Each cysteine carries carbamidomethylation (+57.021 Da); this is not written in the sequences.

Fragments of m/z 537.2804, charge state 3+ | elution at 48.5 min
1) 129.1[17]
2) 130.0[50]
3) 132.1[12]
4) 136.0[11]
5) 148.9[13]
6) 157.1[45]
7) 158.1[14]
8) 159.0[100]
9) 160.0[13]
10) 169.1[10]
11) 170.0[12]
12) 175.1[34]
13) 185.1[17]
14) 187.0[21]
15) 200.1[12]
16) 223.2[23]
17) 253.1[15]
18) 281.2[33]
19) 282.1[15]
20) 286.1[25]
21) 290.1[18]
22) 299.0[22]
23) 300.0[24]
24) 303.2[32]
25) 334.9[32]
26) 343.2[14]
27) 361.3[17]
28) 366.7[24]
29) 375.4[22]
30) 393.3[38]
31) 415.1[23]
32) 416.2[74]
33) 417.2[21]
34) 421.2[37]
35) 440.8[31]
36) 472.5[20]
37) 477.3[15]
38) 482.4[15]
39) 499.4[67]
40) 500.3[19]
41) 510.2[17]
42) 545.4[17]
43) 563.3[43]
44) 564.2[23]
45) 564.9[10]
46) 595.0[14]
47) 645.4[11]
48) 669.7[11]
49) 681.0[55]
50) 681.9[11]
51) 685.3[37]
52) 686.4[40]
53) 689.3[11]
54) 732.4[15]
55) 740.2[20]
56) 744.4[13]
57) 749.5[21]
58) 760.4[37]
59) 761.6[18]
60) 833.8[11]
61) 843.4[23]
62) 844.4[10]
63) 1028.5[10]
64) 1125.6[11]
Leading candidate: LGIHPGGGATWM(+15.99)LQR
Confidence in the match: 0.99
Alternatives: none close
Chemical formula: C71H112N22O19S
Calculated mass: 1608.8195 Da
Precursor mass error: -0.1 ppm
Share of listed intensity explained: 38%
Protein match: Enoyl-CoA hydratase (MSMEG_4709, A0R1D1)
Protein's organism: Mycolicibacterium smegmatis
Precursor neutral mass: 1608.819 Da
Order not shown by the fragments: L1-H4, P5-G8
Fragment assignments: 175.1: y1 +R, 303.2: y2 +Q, 416.2: y3 +L, 563.3: y4 +M(+15.99), 375.4: y5++ +W, 421.2: b4, 689.3: b8, 760.4: b9 +A, 157.1: y1-H2O, 286.1: y2-NH3, 843.4: b10-H2O, 645.4: b13-H2O++, 393.3: a4, 159.0: W immonium, 417.2: y3 iso1, 761.6: b9 iso1, 844.4: b10-H2O iso1

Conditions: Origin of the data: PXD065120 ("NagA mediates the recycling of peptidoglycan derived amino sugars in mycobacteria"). Origin (species): Mycolicibacterium smegmatis. Recorded for this sample: material: whole cells; medium: Middlebrook 7H9; time: mid-exponential phase (OD600 0.8); genotype: nagA deletion mutant. Digestion was done with trypsin. Instrument | Orbitrap Fusion. Fragments were measured at unit resolution, so match them within 0.5 m/z.